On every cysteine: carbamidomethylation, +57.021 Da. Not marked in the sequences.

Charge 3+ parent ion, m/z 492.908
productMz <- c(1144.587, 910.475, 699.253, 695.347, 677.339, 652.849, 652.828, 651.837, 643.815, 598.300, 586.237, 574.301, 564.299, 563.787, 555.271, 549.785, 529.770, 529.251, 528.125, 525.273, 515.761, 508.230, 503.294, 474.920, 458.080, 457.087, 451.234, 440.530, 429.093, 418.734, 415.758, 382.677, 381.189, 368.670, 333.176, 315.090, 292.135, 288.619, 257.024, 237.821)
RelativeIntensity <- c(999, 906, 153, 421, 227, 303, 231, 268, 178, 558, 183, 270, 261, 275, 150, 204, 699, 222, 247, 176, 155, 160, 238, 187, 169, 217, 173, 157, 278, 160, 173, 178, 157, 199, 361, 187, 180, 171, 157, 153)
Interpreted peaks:
* 451.234 = y3
* 515.761 = y9-NH3++
* 563.787 = y10-H2O++
* 598.300 = y4
* 651.837 = y12++
* 695.347 = y13++
* 910.475 = y8
* 1144.587 = y10
Candidate sequences:
#1 SSSAPHGGVVFFER, 75%

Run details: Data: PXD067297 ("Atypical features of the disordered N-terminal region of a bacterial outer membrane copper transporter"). Derived from Caulobacter vibrioides NA1000. Proteins were digested with trypsin. Source instrument: timsTOF Pro.